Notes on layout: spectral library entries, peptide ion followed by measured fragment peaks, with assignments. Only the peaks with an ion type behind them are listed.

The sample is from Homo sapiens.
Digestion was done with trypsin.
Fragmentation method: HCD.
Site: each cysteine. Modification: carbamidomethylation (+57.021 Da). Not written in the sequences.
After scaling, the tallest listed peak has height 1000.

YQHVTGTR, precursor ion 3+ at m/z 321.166
72.081 (634) [imm. V]  74.061 (74) [imm. T]
84.045 (99) [imm. Q-NH3]  101.071 (37) [imm. Q]
110.071 (285) [imm. H]  112.087 (105) [imm. R-NH3]
136.076 (1000) [imm. Y]  158.092 (57) [y(1)-NH3]
175.119 (220) [y(1)]  209.140 (29) [internal HV-CO]
237.134 (40) [internal HV]  266.124 (33) [internal QH]
276.167 (28) [y(2)]  316.162 (33) [y(3)-NH3]
333.188 (245) [y(3)]  335.685 (42) [y(6)^2]
390.708 (175) [y(7)-H2O^2]  391.203 (140) [y(7)-NH3^2]
412.165 (31) [b(3)-NH3]  416.229 (46) [y(4)-H2O]
429.188 (113) [b(3)]  434.235 (460) [y(4)]
515.291 (35) [y(5)-H2O]  533.304 (280) [y(5)]
Confidence: secure, 99%

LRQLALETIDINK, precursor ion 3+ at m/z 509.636
102.055 (65) [imm. E]  129.102 (62) [y(1)-H2O]
130.086 (42) [y(1)-NH3]  147.113 (57) [y(1)]
187.144 (80) [internal TI-CO]  215.139 (52) [internal TI]
229.118 (51) [internal ID]  243.134 (46) [internal LE]
261.156 (261) [y(2)]  270.193 (42) [b(2)]
374.240 (88) [y(3)]  398.251 (66) [b(3)]
464.261 (142) [y(8)-H2O^2]  489.266 (460) [y(4)]
511.334 (174) [b(4)]  554.377 (138) [a(5)]
582.372 (1000) [b(5)]  602.350 (226) [y(5)]
667.461 (77) [a(6)]  695.457 (508) [b(6)]
703.398 (562) [y(6)]  814.429 (189) [y(7)-H2O]
824.498 (188) [b(7)]  832.438 (207) [y(7)]
907.532 (48) [b(8)-H2O]  925.547 (52) [b(8)]
945.522 (54) [y(8)]  998.549 (69) [y(9)-H2O]
Confidence: secure, 99%

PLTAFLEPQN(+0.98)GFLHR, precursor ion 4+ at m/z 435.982
102.055 (722) [imm. E]  110.072 (432) [imm. H]
120.081 (702) [imm. F]  175.119 (351) [y(1)]
183.149 (109) [a(2)]  198.124 (155) [internal PQ-CO]
215.138 (95) [internal LT]  226.119 (299) [internal PQ]
294.181 (425) [b(3)-H2O]  312.177 (472) [y(2)]
312.191 (164) [b(3)]  320.160 (107) [internal TAF]
323.834 (446) [y(8)^3]  365.218 (163) [b(4)-H2O]
383.228 (474) [b(4)]  425.261 (390) [y(3)]
428.207 (116) [y(7)-NH3^2]  485.247 (889) [y(8)^2]
502.303 (227) [a(5)]  512.286 (155) [b(5)-H2O]
530.297 (984) [b(5)]  540.763 (174) [y(9)-H2O^2]
629.352 (635) [y(5)]  643.380 (137) [b(6)]
744.378 (1000) [y(6)]  855.411 (130) [y(7)-NH3]
872.435 (154) [y(7)]
Confidence: secure, 99%